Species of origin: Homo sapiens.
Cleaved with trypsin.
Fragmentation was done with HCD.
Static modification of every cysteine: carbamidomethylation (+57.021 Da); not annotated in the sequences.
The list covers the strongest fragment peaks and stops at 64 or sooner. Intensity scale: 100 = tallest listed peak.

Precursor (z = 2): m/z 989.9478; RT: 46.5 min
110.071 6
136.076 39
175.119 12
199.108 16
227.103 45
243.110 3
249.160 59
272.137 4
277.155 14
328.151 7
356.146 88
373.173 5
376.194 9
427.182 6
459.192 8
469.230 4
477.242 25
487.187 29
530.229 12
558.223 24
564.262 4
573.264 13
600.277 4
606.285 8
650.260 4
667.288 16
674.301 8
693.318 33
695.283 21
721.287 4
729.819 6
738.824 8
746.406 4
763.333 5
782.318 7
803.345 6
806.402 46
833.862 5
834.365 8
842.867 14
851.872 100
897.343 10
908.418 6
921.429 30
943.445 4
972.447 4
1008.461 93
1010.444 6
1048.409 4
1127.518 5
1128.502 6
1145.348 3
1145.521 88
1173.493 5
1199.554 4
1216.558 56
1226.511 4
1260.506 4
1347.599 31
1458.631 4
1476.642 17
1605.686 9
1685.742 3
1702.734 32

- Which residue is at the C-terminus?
  Arginine (R).

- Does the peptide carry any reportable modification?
  Modifications to report: none.

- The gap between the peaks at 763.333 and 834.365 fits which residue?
  Difference 71.032, in line with alanine (A) (residue mass 71.037).

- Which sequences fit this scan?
  YLPEEMAHSDISETSNR
Posterior probability: 0.99
Other possibilities: -

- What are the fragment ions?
  110.071  imm(H)
136.076  imm(Y)
175.119  y1
199.108  internal PE-CO
227.103  internal PE
249.160  a2
272.137  y2-NH3
277.155  b2
356.146  internal PEE
376.194  y3
469.230  internal LPEE
477.242  y4
487.187  internal PEEM
558.223  internal PEEMA
564.262  y10-H2O++
573.264  y10++
606.285  y5
674.301  y12++
693.318  y6
695.283  internal PEEMAH
729.819  y13-H2O++
738.824  y13++
763.333  b6
803.345  y14++
806.402  y7
834.365  b7
842.867  y15-H2O++
851.872  y15++
908.418  y16++
921.429  y8
1008.461  y9
1127.518  y10-H2O
1128.502  y10-NH3
1145.521  y10
1173.493  b10
1216.558  y11
1347.599  y12
1458.631  y13-H2O
1476.642  y13
1605.686  y14
1702.734  y15

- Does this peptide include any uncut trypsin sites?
  None were missed.

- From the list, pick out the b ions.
  b2, b6, b7 and b10.